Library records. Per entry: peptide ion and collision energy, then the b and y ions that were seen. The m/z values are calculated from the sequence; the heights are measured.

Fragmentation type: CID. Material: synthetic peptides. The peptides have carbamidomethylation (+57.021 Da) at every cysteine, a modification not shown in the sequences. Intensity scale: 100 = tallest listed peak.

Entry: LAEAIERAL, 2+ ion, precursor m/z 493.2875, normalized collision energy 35
132.1019 1 y1+
185.1284 48 b2+
203.1390 16 y2+
244.6450 1 y4++
301.1870 4 y5++
314.1711 30 b3+
359.2401 41 y3+
385.2082 55 b4+
392.2216 22 b7++
401.2269 63 y7++
427.7402 100 b8++
436.7455 19 y8++
488.2827 73 y4+
498.2922 3 b5+
601.3668 63 y5+
627.3348 17 b6+
672.4039 57 y6+
783.4359 34 b7+
801.4465 73 y7+
854.4730 36 b8+
872.4836 8 y8+

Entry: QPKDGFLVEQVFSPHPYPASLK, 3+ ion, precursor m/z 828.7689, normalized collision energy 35
235.1239 1 b4++
258.1630 2 y5++
260.1969 1 y2+
337.1689 2 b6++
339.6947 1 y6++
347.2289 1 y3+
354.2136 1 b3+
388.2211 3 y7++
418.2660 2 y4+
443.2451 4 b8++
456.7505 8 y8++
469.2405 1 b4+
505.2769 15 y9++
515.3188 18 y5+
526.2620 5 b5+
548.7929 14 y10++
621.3299 5 b11++
622.3271 10 y11++
671.8613 11 y12++
673.3304 6 b6+
678.3821 10 y6+
735.8906 34 y13++
738.3801 23 b13++
775.4349 59 y7+
786.4145 17 b7+
800.4119 100 y14++
849.9461 17 y15++
855.4359 3 b15++
885.4828 8 b8+
903.9623 5 b16++
906.4882 20 y16++
912.4938 17 y8+
980.0223 34 y17++
985.4940 12 b17++
1008.5331 37 y18++
1009.5466 49 y9+
1014.5255 16 b9+
1066.0466 14 y19++
1069.5389 8 b19++
1096.5786 24 y10+
1113.0549 9 b20++
1130.0940 53 y20++
1142.5841 11 b10+
1169.5969 6 b21++
1178.6205 6 y21++
1241.6525 2 b11+
1243.6470 18 y11+
1342.7155 5 y12+
1388.7208 2 b12+
1572.8057 1 b14+

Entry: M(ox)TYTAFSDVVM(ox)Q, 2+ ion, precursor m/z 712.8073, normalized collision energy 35
249.0903 1 b2+
294.1118 21 y2+
393.1802 9 y3+
412.1537 6 b3+
492.2487 8 y4+
513.2014 5 b4+
584.2385 12 b5+
607.2756 10 y5+
694.3076 100 y6+
731.3069 12 b6+
818.3389 6 b7+
841.3760 15 y7+
912.4131 6 y8+
933.3658 6 b8+
1013.4608 4 y9+
1032.4343 14 b9+
1131.5027 24 b10+
1176.5242 1 y10+
1277.5718 5 y11+
1278.5381 25 b11+

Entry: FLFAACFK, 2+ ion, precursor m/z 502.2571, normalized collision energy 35
147.1128 1 y1+
261.1598 30 b2+
294.1812 1 y2+
372.1809 6 y6++
408.2282 8 b3+
428.7229 1 y7++
454.2119 4 y3+
479.2653 5 b4+
525.2490 11 y4+
550.3024 2 b5+
596.2861 19 y5+
710.3331 1 b6+
743.3545 100 y6+
856.4386 2 y7+
857.4014 2 b7+

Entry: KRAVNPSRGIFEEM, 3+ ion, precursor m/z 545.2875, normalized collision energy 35
228.1581 1 b4++
279.1009 3 y2+
285.1795 1 b5++
285.2033 1 b2+
333.7059 1 b6++
356.2405 1 b3+
377.2219 2 b7++
408.1435 2 y3+
441.2129 1 y7++
455.2725 5 b8++
455.3089 5 b4+
483.7832 3 b9++
533.2553 17 y9++
540.3253 1 b10++
555.2119 2 y4+
569.3518 3 b5+
590.2768 1 y10++
613.8594 19 b11++
666.4045 1 b6+
668.2960 1 y5+
678.3807 56 b12++
725.3174 3 y6+
742.9020 100 b13++
753.3801 2 y13++
753.4366 2 b7+
881.4186 1 y7+
909.5377 1 b8+
966.5591 1 b9+
968.4506 1 y8+
1065.5034 1 y9+
1179.5463 1 y10+